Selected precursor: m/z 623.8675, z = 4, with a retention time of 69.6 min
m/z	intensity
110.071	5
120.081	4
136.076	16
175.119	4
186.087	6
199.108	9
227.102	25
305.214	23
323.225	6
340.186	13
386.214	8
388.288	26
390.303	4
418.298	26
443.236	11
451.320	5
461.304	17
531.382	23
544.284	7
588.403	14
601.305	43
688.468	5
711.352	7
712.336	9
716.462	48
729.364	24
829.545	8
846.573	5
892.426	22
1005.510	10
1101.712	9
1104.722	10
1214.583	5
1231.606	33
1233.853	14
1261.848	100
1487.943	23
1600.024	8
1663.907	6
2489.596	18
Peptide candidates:
1. [+304.2071]-LIGQIK[+304.2071]PELYQGTGPGGR | firm
Chemical formula: C100[13C]14H188N26[15N]4O31 | Calculated monoisotopic mass: 2491.4408 Da | Precursor error: +0.0 ppm | Share of listed intensity explained: 83% | Cleavages seen: 14 of 17 | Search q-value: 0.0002 | Protein match: Synaptotagmin-3 (Syt3, P40748) | Residues whose order the peaks leave open: P7-E8, P15-G17
Peak annotations: 1261.848 is b6, 716.462 is b4, 601.305 is y7, 1231.606 is y12, 418.298 is b1, 227.102 is internal PE, 729.364 is y8, 531.382 is b2, 305.214 is whole tag, 1487.943 is b8, 892.426 is y9, 136.076 is immonium Y, 588.403 is b3, 1233.853 is a6, 340.186 is internal PEL, 443.236 is y5, 1005.510 is y10, 712.336 is y8-NH3, 199.108 is internal PE-CO, 386.214 is y4, 829.545 is b5, 544.284 is y6, 711.352 is y8-H2O, 1663.907 is y13, 186.087 is internal GQ, 688.468 is a4, 1214.583 is y12-NH3, 175.119 is y1, 390.303 is a1

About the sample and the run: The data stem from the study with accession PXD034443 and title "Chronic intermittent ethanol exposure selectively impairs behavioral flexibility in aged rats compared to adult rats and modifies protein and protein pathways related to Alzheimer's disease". Organism: Rattus norvegicus. Recorded for this sample: material: hippocampus; time: aged (70 weeks old at start); tmt mix: ethanol gavage and water gavage rats; fraction: 20. Enzyme: trypsin. Measurements were performed with Q Exactive HF as the instrument.